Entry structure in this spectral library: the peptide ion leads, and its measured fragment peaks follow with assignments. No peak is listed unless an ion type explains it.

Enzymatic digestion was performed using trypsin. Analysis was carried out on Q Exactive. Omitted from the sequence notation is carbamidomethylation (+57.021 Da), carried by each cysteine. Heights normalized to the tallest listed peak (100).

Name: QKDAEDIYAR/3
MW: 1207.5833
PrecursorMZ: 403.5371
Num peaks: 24
101.071 3 a1
102.056 11 E immonium
112.087 6 R-NH3 immonium
120.081 6 b2-H2O 2+
136.076 89 Y immonium
158.093 13 y1-NH3
159.077 5 int(DA-CO)
175.119 60 y1
187.072 5 int(DA)
207.113 19 int(YA-CO)
229.131 14 y2-NH3
235.108 8 int(YA)
239.152 10 b2-H2O
240.134 14 b2-NH3
246.157 35 y2
355.163 17 b3-NH3
392.194 12 y3-NH3
409.221 100 y3
426.198 10 b4-NH3
522.305 17 y4
555.242 4 b5-NH3
637.330 16 y5
669.286 8 b6-H2O
670.273 7 b6-NH3
Estimated probability: 0.99

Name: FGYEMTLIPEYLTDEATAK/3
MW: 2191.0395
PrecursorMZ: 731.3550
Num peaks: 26
102.056 12 E immonium
120.081 34 F immonium
129.103 30 y1-H2O
130.086 10 y1-NH3
136.076 100 Y immonium
147.113 16 y1
197.129 6 int(TL-H2O)
199.108 51 int(PE-CO)
215.139 10 int(TL)
217.082 9 int(TD)
218.150 7 y2
227.103 50 int(PE)
245.077 6 int(DE)
293.114 10 int(YE)
319.198 11 y3
346.126 10 int(TDE)
350.136 5 int(GYE)
390.167 21 int(PEY)
390.235 10 y4
497.208 5 b4
519.276 13 y5
634.305 20 y6
735.355 32 y7
848.422 13 y8
1011.504 28 y9
1237.590 10 y11
Estimated probability: 0.99

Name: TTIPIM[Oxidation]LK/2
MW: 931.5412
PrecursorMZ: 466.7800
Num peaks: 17
129.103 34 y1-H2O
130.087 68 y1-NH3
147.113 36 y1
175.108 50 a2
185.093 65 b2-H2O
203.104 46 b2
260.198 16 y2
298.177 11 b3-H2O
343.235 41 y3-CH4SO
358.180 68 int(PIM[Oxidation])
407.230 37 y3
456.322 11 y4-CH4SO
471.263 13 int(IPIM[Oxidation])
520.313 10 y4
553.373 100 y5-CH4SO
617.371 96 y5
666.459 17 y6-CH4SO
Estimated probability: 0.99